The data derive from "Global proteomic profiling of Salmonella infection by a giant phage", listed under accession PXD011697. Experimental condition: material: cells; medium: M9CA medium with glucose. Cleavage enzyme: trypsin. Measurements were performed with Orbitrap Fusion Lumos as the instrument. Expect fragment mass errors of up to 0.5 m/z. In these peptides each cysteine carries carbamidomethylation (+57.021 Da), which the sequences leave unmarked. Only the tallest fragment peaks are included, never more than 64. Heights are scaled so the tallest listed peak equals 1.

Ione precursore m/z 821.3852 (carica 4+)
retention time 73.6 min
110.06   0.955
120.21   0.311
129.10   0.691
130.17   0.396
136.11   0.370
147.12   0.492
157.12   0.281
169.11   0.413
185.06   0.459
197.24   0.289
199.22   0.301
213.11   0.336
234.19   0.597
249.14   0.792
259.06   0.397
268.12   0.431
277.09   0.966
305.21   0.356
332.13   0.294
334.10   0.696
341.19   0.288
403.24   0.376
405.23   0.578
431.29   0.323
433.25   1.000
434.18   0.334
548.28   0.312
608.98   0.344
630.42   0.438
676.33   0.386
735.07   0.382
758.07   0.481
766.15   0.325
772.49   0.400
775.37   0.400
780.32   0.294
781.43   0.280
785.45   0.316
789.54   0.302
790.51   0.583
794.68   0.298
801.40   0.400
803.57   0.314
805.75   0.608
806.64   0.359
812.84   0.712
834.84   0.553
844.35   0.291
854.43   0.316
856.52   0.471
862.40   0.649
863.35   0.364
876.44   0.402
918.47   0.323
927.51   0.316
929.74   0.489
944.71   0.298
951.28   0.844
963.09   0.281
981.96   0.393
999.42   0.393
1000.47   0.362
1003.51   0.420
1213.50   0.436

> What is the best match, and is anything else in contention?
M[Oxidation]EGVANVHLDALEHGDTIAFM[Oxidation]HSVQDGAASK (prob. 99%)

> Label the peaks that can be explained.
110.06  imm H
120.21  imm F
129.10  y1-H2O
147.12  y1
234.19  y2
249.14  a2
259.06  b2-H2O
277.09  b2
305.21  y3
334.10  b3
433.25  y5
434.18  y5+i
548.28  y6
676.33  y7
775.37  y8
854.43  b8
862.40  y9
863.35  y9+i
944.71  y18^2
999.42  y10

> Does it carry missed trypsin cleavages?
Count: 0.